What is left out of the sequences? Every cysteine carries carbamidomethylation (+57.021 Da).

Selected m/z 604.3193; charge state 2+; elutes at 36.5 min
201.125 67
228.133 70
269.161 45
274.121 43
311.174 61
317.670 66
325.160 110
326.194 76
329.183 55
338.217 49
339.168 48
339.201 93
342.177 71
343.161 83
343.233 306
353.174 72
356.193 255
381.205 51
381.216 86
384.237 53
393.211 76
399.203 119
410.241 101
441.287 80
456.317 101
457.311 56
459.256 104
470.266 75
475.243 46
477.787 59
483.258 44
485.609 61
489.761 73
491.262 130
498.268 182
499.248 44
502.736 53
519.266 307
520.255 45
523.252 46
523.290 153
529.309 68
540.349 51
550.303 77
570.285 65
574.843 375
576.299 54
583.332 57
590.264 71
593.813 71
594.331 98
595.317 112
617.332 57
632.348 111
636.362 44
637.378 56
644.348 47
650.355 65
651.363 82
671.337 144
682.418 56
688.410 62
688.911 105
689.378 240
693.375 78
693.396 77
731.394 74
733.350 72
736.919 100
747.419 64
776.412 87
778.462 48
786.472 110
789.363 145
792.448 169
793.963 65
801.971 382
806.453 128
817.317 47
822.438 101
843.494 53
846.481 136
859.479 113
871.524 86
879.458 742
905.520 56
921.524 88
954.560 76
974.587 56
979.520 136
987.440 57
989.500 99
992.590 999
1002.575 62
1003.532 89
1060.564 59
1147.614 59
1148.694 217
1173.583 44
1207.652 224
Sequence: FGGSGLGLAICR [probable]
Mods: only the fixed ones; Theoretical neutral mass: 1206.6179 Da; Precursor mass error: +5.1 ppm; Matched intensity: 10%; Cleavages seen: 5 of 11; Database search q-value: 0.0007; Observed mass: 1206.624 Da
Ion assignments: 491.262 = a6, 519.266 = b6, 595.317 = prec-H2O++, 632.348 = y5, 689.378 = y6, 859.479 = y8, 1003.532 = y10, 1060.564 = y11
Probably co-isolated: DLVGADIAAAYK/2 at m/z 603.82, with 381.216 = y3, 523.290 = y5, 822.438 = y8, 879.458 = y9

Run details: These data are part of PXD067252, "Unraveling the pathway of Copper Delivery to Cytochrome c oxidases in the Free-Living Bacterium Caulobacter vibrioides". Source species: Caulobacter vibrioides NA1000. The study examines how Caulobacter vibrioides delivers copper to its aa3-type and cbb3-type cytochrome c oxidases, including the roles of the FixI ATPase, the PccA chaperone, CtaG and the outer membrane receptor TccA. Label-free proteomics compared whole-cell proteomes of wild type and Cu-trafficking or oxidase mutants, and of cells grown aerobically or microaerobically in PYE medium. Sample conditions: strain: NA1000; material: whole cells. Digestion enzyme: trypsin. Mass spectrometer: timsTOF Pro.